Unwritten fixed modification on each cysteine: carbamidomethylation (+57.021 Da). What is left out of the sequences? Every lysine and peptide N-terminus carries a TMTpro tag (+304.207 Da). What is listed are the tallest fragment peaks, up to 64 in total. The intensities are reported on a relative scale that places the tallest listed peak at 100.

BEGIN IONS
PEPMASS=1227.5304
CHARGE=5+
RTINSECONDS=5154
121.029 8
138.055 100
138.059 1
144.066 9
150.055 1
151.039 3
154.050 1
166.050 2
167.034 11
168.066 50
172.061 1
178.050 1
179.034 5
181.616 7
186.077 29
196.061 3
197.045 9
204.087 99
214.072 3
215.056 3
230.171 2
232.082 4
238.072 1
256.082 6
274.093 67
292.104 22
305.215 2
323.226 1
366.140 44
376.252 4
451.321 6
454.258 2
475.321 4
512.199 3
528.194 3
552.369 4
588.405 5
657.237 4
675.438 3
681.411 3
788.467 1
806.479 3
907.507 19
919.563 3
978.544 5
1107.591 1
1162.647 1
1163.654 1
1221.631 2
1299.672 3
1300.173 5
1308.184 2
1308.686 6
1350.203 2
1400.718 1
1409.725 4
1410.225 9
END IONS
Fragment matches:
- 451.321: y1 +K
- 552.369: y2 +T
- 681.411: y3 +E
- 907.507: y5 +PE
- 454.258: y5(2+)
- 978.544: y6 +A
- 1107.591: y7 +E
- 1221.631: y8 +N
- 376.252: b1 +A
- 475.321: b2 +V
- 588.405: b3 +I
- 675.438: b4 +S
- 806.479: b5 +M
- 919.563: b6 +L
- 1162.647: b8 +NE
- 788.467: b5-H2O
- 138.055: ox HexNAc fragment
- 144.066: ox HexNAc fragment
- 168.066: ox HexNAc-2H2O
- 186.077: ox HexNAc-H2O
- 204.087: ox HexNAc
- 274.093: ox NeuAc-H2O
- 292.104: ox NeuAc
- 366.140: ox HexHexNAc
- 512.199: ox HexHexNAcFuc
- 528.194: ox Hex2HexNAc
- 657.237: ox HexHexNAcNeuAc
- 1308.184: Y0(2+)
- 1409.725: Y1(2+)
- 305.215: whole tag
- 1163.654: b8+i
- 1308.686: Y0(2+)+i
- 1410.225: Y1(2+)+i
Top candidate: AVISMLNETMNEAPEETK, glycosylated (about 3518 Da of glycan, composition uncertain)
Confidence: 90%
Could also be: none close
Observed mass: 6132.616 Da

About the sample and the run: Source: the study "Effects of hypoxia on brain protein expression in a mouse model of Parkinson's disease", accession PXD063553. Sampled organism(s): Mus musculus. The sample: strain: C57BL/6J; material: substantia nigra; extract: phosphopeptide enrichment (Fe-NTA); method: TMTpro multiplex, Orbitrap LC-MS/MS; mixed conditions: alpha-synuclein monomer or preformed fibril injection, normoxia (21% oxygen) or hypoxia (11% oxygen). Proteolysis: trypsin. Which fragmentation method? HCD.